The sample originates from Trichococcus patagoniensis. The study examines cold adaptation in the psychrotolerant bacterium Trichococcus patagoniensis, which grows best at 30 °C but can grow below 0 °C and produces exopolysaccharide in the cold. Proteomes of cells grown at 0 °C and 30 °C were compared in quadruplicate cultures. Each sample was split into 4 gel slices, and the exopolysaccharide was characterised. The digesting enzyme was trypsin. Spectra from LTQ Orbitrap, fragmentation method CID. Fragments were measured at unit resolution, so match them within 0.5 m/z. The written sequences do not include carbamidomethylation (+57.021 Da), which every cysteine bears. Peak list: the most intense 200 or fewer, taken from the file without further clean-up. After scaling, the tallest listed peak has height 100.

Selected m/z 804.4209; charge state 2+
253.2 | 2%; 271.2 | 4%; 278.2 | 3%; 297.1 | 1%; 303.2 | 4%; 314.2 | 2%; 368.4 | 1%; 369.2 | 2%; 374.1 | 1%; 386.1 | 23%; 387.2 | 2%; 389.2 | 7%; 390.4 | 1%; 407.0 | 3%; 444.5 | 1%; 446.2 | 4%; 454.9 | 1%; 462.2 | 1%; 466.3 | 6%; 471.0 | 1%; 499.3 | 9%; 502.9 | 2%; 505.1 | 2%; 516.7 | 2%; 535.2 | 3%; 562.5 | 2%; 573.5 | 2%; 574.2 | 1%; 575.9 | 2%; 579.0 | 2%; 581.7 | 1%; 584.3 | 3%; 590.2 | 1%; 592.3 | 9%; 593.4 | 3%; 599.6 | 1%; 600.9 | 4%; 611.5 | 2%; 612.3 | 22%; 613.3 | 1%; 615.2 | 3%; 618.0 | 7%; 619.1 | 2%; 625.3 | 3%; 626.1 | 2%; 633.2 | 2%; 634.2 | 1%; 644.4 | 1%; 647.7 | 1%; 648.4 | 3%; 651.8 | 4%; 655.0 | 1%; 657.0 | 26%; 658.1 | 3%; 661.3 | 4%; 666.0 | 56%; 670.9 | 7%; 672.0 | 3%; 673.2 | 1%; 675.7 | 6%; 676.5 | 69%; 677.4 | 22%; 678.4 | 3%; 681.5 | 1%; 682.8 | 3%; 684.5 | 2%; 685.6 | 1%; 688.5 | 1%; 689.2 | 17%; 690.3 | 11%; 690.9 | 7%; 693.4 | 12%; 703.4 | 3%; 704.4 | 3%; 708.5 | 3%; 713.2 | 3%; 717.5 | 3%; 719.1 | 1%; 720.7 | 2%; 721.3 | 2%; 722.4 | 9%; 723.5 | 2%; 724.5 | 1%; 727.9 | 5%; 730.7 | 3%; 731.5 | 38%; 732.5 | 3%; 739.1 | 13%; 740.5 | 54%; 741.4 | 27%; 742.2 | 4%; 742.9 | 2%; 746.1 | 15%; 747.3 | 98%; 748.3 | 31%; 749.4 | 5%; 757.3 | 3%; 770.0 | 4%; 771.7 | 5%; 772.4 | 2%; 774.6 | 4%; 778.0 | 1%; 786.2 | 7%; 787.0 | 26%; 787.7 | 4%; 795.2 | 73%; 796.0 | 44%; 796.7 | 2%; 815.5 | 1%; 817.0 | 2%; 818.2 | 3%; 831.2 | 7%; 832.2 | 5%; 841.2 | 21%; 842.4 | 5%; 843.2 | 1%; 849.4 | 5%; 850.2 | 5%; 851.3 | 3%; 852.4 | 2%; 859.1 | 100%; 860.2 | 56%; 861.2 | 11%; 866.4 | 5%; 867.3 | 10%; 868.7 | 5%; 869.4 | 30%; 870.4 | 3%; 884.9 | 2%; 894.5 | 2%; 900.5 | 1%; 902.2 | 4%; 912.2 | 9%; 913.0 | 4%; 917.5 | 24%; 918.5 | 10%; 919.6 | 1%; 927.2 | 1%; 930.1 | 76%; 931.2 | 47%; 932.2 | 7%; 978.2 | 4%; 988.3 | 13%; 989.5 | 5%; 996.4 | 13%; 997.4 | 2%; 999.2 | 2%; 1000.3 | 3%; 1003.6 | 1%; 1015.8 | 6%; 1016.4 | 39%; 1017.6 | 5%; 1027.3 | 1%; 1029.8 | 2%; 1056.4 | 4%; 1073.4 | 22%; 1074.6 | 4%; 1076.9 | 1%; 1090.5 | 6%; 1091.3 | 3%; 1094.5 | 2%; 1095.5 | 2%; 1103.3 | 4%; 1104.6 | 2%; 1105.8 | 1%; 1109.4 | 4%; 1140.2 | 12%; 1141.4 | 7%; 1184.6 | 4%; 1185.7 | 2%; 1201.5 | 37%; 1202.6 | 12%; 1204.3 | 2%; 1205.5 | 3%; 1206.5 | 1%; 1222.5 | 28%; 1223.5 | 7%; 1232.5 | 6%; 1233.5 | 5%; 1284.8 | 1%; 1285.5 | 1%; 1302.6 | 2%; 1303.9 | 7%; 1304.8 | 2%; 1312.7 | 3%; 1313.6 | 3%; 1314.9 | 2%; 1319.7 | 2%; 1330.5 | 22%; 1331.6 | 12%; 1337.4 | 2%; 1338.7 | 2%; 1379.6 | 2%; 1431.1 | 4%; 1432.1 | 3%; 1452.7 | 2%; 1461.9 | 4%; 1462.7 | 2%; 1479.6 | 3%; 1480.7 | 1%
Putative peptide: RNDLIEQFGKEMK
Estimated confidence: very strong
PTMs: none | Elemental formula: C69H114N20O22S | Mass error: +8.4 ppm | Cleavages seen: 11 of 12 | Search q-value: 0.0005 | Source protein: Aldehyde-alcohol dehydrogenase (C8U37_1337, A0A2T5I843) | Protein's organism: Trichococcus patagoniensis | Observed mass: 1606.827 Da
Assigned peaks: 271.2 is b2+, 386.1 is b3+, 387.2 is b3+ isotope, 407.0 is y3+, 499.3 is b4+, 535.2 is y4+, 584.3 is a5+, 592.3 is y5+, 593.4 is y5+ isotope, 612.3 is b5+, 613.3 is b5+ isotope, 666.0 is b11++, 721.3 is y6-H2O+, 731.5 is b12++, 739.1 is y6+, 795.2 is precursor-H2O++, 849.4 is y7-H2O+, 867.3 is y7+, 869.4 is b7+, 870.4 is b7+ isotope, 988.3 is a8+, 996.4 is y8+, 997.4 is y8+ isotope, 1016.4 is b8+, 1056.4 is b9-NH3+, 1073.4 is b9+, 1074.6 is b9+ isotope, 1109.4 is y9+, 1184.6 is b10-NH3+, 1185.7 is b10-NH3+ isotope, 1201.5 is b10+, 1202.6 is b10+ isotope, 1205.5 is y10-NH3+, 1206.5 is y10-NH3+ isotope, 1222.5 is y10+, 1223.5 is y10+ isotope, 1330.5 is b11+, 1331.6 is b11+ isotope